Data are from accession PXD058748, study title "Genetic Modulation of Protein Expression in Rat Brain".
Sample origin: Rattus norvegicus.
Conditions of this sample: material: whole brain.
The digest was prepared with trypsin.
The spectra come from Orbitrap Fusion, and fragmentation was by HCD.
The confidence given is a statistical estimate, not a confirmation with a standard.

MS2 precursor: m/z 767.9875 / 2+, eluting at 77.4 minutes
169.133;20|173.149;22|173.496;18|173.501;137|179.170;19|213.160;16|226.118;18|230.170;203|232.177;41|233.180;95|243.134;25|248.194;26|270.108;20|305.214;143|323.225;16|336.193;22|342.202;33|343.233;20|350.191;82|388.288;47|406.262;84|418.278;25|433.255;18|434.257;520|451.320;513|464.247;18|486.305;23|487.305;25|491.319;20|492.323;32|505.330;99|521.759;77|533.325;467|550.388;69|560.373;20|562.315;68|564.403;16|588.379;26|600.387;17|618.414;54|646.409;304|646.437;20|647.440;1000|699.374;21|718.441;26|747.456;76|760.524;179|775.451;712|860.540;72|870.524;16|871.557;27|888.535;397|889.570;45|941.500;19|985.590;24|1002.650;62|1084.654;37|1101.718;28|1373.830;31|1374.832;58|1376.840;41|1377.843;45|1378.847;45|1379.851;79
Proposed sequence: [+304.2071]-EVIELPVK[+304.2071]
How sure: high, 99%
Mods: a TMTpro tag on the N-terminus and a TMTpro tag on K8
Mass error: -1.5 ppm
Share of listed intensity explained: 76%
Backbone bonds with an ion: 7 of 7
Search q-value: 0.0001
Protein match: 26S proteasome regulatory subunit 8 (Psmc5, P62198)
Position in protein: 163-170
Taxon: Rattus norvegicus
Measured neutral mass: 1533.960 Da
Labelled peaks:
- 213.160: int VI
- 243.134: int IE
- 305.214: intact tag
- 342.202: int VIE
- 406.262: a1
- 434.257: b1
- 451.320: y1
- 505.330: a2
- 533.325: b2
- 550.388: y2
- 618.414: a3
- 646.409: b3
- 647.440: y3
- 747.456: a4
- 760.524: y4
- 775.451: b4
- 860.540: a5
- 870.524: b5-H2O
- 871.557: y5-H2O
- 888.535: b5
- 889.570: y5
- 985.590: b6
- 1002.650: y6
- 1084.654: b7
- 1101.718: y7